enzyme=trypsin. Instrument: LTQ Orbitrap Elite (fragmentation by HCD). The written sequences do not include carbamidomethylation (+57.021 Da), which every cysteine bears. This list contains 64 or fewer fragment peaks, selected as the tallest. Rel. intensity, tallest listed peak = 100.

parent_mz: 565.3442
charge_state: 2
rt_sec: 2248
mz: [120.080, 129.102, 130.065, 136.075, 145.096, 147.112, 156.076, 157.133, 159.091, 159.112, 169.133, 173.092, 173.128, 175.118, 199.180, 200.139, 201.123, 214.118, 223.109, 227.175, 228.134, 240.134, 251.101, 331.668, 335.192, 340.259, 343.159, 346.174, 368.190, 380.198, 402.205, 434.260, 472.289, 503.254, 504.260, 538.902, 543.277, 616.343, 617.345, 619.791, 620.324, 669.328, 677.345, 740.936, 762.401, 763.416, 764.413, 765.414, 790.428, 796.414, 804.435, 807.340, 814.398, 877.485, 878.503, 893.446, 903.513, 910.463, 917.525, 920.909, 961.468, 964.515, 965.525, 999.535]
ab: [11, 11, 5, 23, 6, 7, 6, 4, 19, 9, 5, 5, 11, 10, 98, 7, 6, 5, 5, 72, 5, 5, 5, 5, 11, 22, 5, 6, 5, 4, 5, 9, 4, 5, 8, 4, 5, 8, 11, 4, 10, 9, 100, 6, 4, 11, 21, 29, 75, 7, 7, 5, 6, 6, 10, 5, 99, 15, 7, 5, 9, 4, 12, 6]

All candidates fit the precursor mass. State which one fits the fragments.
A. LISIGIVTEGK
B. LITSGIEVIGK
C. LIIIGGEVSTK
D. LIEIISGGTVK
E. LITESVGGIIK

LIIIGGEVSTK, choice C. Tally of matched b and y ions: 3 for A, 3 for B, 9 for C, 3 for D and 3 for E.

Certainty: 0.99
Explained peaks: 129.102 (y1-H2O), 147.112 (y1), 199.180 (a2), 227.175 (b2), 228.134 (internal-IGG), 335.192 (y3), 340.259 (b3), 343.159 (internal-GGEV), 434.260 (y4), 620.324 (y6), 677.345 (y7), 790.428 (y8), 903.513 (y9)